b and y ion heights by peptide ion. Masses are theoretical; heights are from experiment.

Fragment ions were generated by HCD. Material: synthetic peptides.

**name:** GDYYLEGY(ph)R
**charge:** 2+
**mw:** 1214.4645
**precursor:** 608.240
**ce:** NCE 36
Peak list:
mz 717.297 abund 100 [y5]
mz 475.170 abund 69 [y3]
mz 880.360 abund 47 [y6]
mz 604.213 abund 45 [y4]
mz 336.119 abund 27 [b3]
mz 175.119 abund 23 [y1]
mz 418.149 abund 7 [y2]
mz 173.056 abund 4 [b2]
mz 1043.423 abund 3 [y7]
mz 499.182 abund 1 [b4]

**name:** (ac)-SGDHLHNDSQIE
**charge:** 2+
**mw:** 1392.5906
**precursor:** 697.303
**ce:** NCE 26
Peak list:
mz 567.234 abund 100 [b10(2+)]
mz 623.776 abund 23 [b11(2+)]
mz 261.145 abund 22 [y2]
mz 503.205 abund 13 [b9(2+)]
mz 1133.461 abund 12 [b10]
mz 459.689 abund 10 [b8(2+)]
mz 689.300 abund 9 [b6]
mz 148.060 abund 6 [y1]
mz 552.241 abund 5 [b5]
mz 1005.402 abund 5 [b9]
mz 439.157 abund 4 [b4]
mz 918.370 abund 4 [b8]
mz 389.203 abund 2 [y3]
mz 803.343 abund 2 [b7]
mz 402.175 abund 1 [b7(2+)]
mz 476.235 abund 1 [y4]
mz 632.781 abund 1 [y11(2+)]

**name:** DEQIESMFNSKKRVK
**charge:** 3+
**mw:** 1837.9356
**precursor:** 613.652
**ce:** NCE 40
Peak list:
mz 147.113 abund 100 [y1]
mz 245.077 abund 45 [b2]
mz 677.369 abund 29 [y11(2+)]
mz 1006.616 abund 29 [y8]
mz 859.547 abund 28 [y7]
mz 612.848 abund 26 [y10(2+)]
mz 530.377 abund 24 [y4]
mz 402.282 abund 23 [y3]
mz 503.811 abund 22 [y8(2+)]
mz 745.504 abund 22 [y6]
mz 373.135 abund 17 [b3]
mz 733.911 abund 13 [y12(2+)]
mz 1224.688 abund 11 [y10]
mz 1137.656 abund 10 [y9]
mz 569.332 abund 9 [y9(2+)]
mz 658.472 abund 9 [y5]
mz 373.256 abund 8 [y6(2+)]
mz 246.181 abund 6 [y2]

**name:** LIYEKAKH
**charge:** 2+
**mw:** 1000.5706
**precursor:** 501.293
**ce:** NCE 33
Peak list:
mz 775.410 abund 100 [y6]
mz 156.077 abund 60 [y1]
mz 388.208 abund 34 [y6(2+)]
mz 227.175 abund 26 [b2]
mz 444.751 abund 17 [y7(2+)]
mz 612.346 abund 17 [y5]
mz 483.304 abund 16 [y4]
mz 355.209 abund 15 [y3]
mz 284.172 abund 9 [y2]

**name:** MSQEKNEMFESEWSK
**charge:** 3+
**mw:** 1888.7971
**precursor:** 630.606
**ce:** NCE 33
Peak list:
mz 912.410 abund 100 [y7]
mz 636.299 abund 96 [y5]
mz 765.341 abund 86 [y6]
mz 420.224 abund 70 [y3]
mz 234.145 abund 63 [y2]
mz 847.361 abund 60 [b7]
mz 879.886 abund 34 [y14(2+)]
mz 219.080 abund 26 [b2]
mz 147.113 abund 23 [y1]
mz 978.402 abund 21 [b8]
mz 1043.450 abund 21 [y8]
mz 549.267 abund 18 [y4]
mz 1286.536 abund 17 [y10]
mz 424.184 abund 15 [b7(2+)]
mz 476.181 abund 15 [b4]
mz 707.819 abund 13 [y11(2+)]
mz 718.319 abund 13 [b6]
mz 347.138 abund 8 [b3]
mz 772.340 abund 8 [y12(2+)]
mz 1172.493 abund 8 [y9]
mz 604.276 abund 6 [b5]
mz 1414.631 abund 4 [y11]
mz 456.709 abund 3 [y7(2+)]
mz 836.370 abund 3 [y13(2+)]
mz 1543.673 abund 3 [y12]
mz 359.663 abund 2 [b6(2+)]
mz 489.705 abund 2 [b8(2+)]
mz 1125.470 abund 2 [b9]